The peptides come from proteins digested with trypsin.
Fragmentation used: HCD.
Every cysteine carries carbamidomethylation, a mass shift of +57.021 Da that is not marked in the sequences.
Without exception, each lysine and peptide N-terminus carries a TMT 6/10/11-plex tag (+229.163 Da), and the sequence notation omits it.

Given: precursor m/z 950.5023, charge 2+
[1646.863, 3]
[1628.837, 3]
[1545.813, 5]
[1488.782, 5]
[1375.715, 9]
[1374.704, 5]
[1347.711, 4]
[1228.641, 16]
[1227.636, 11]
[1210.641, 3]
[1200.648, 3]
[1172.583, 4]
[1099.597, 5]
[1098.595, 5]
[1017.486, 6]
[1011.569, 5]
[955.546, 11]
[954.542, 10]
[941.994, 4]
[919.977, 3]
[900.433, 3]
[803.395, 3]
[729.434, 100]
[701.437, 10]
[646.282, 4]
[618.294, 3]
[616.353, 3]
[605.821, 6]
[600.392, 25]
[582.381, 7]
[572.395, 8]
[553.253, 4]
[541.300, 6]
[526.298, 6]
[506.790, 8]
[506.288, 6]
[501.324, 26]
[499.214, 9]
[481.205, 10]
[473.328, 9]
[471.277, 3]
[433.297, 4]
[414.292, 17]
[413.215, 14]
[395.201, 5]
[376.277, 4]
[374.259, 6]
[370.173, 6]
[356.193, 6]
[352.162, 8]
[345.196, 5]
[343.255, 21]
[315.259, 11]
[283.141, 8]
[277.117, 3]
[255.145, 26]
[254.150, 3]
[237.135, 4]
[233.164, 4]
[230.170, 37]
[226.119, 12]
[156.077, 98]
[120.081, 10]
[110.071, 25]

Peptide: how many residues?
Residue count: 16.

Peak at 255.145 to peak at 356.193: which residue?
Here the gap is 101.048, a match for threonine (T) with its residue mass of 101.048.

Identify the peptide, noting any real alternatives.
#1 LASVEPQGSEFLGTVH (almost certain, 99%)

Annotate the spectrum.
110.071: Imm-H | 120.081: Imm-F | 156.077: y1 | 226.119: int(PQ) | 230.170: cleaved tag | 237.135: y2-H2O | 255.145: y2 | 277.117: int(EF) | 283.141: int(PQG) | 315.259: a1 | 343.255: b1 | 356.193: y3 | 370.173: int(PQGS) | 395.201: y4-H2O | 413.215: y4 | 414.292: b2 | 473.328: a3 | 499.214: int(PQGSE) | 501.324: b3 | 526.298: y5 | 572.395: a4 | 582.381: b4-H2O | 600.392: b4 | 646.282: int(PQGSEF) | 701.437: a5 | 729.434: b5 | 941.994: parent-NH3++ | 954.542: b7 | 955.546: b7 isotope | 1011.569: b8 | 1098.595: b9 | 1099.597: b9 isotope | 1227.636: b10 | 1374.704: b11 | 1628.837: b14-NH3

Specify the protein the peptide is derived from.
Basal cell adhesion molecule (Bcam, Q9R069, Mus musculus), residues 72 to 87.

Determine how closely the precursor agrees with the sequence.
Theoretical m/z 950.5043; mass error -2.1 ppm.

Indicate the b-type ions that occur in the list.
b1, b2, b3, b4, b5, b7, b8, b9, b10 and b11.